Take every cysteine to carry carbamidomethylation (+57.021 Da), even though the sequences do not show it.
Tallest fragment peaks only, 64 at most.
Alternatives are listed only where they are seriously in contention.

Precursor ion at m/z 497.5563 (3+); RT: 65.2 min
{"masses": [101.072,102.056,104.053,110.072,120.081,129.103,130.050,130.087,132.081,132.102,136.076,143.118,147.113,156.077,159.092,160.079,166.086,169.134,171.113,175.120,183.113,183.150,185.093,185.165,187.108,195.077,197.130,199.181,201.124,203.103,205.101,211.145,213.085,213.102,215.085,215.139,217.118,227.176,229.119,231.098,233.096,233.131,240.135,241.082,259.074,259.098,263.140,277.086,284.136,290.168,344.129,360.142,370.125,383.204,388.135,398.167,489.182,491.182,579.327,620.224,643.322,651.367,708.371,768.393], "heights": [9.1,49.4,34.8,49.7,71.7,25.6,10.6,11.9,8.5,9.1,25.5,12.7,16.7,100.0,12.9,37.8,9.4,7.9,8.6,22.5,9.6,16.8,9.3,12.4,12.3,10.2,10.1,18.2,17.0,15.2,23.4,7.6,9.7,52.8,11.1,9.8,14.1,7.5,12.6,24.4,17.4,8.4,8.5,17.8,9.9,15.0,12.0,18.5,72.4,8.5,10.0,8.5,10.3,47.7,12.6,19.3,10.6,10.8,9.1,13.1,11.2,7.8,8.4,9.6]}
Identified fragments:
| m/z | ion |
|---|---|
| 156.08 | y1 +H |
| 213.10 | y2 +G |
| 284.14 | y3 +A |
| 383.20 | y4 +V |
| 643.32 | y6 +M(+15.99)L |
| 233.10 | b2 +MT |
| 491.18 | b4 +EE |
| 620.22 | b5 +E |
| 579.33 | y6-CH4SO |
| 708.37 | y7-CH4SO |
| 215.09 | b2-H2O |
| 344.13 | b3-H2O |
| 205.10 | a2 |
| 360.14 | int(TEE) |
| 370.13 | int(EEE-H2O) |
| 388.14 | int(EEE) |
| 489.18 | int(TEEE) |
| 102.06 | E immonium |
| 104.05 | M immonium |
| 110.07 | H immonium |
Ranked matches:
1. MTEEEVEM(+15.99)LVAGH: secure
Modified residues: oxidation on M8; Formula: C61H99N15O24S2; Calculated mass: 1489.6429 Da; Precursor mass error: +2.8 ppm; Matched intensity: 46%; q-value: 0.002; Protein match: Myosin light polypeptide 6 (MYL6, P60660); Organism: Homo sapiens; Observed mass: 1489.647 Da; Specificity: one end was not made by the enzyme

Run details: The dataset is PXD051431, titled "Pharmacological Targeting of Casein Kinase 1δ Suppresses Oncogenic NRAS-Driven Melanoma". This one is from Homo sapiens. The sample: strain: SK-MEL-103; material: cells; treatment: bait: FLAG-S-NRAS Q61R; extract: tandem affinity purification (anti-FLAG then S-protein). Digestion enzyme: trypsin. Fragmentation was carried out by HCD, with Q Exactive as the instrument.